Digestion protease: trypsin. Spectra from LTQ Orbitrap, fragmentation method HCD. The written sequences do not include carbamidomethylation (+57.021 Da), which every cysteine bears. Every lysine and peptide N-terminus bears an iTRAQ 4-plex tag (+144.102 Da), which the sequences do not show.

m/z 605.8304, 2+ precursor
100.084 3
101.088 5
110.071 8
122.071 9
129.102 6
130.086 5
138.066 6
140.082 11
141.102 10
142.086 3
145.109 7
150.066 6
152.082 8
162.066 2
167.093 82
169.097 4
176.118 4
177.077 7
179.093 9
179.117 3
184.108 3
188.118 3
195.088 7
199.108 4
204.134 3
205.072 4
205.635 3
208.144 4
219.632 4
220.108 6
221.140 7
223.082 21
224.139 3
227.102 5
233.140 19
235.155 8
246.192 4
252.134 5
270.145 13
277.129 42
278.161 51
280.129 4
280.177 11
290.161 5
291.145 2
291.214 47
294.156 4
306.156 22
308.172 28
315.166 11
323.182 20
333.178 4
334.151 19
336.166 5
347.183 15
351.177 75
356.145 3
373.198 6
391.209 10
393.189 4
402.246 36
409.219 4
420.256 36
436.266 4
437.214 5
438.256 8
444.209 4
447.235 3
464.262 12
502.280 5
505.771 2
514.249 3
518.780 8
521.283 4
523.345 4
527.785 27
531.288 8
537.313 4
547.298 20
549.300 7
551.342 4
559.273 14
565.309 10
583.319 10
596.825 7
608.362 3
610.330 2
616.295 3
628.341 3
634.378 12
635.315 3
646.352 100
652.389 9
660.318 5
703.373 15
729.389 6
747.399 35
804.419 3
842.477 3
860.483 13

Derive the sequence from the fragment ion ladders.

Precursor (2+) at m/z 605.8304: neutral mass 1209.646 Da.

Reading the y ions from the C-terminus, with water plus a proton (19.018) as the start:
y1 291.214: +272.196 = K(+144.10)
y2 420.256: +129.042 = E
y3 549.300: +129.044 = E
y4 646.352: +97.052 = P
y5 703.373: +57.021 = G
From the final y ion to the whole peptide (MH+): 507.28 = an open gap

The steps fix [507.28 Da]GPEEK, where a mass stands for residues that they leave open.

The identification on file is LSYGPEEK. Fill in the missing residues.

(+144.10)-LSY accounts for the 507.28 gap (calc. 507.281).
The peptide's calculated mass is 1209.648 Da.

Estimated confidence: 0.98
Identified fragments: 145.109 is intact tag; 291.214 is y1; 315.166 is y4-NH3++; 356.145 is PEE internal; 402.246 is y2-H2O; 420.256 is y2; 531.288 is y3-H2O; 537.313 is a4; 547.298 is b4-H2O; 549.300 is y3; 565.309 is b4; 596.825 is p-H2O++; 628.341 is y4-H2O; 646.352 is y4; 703.373 is y5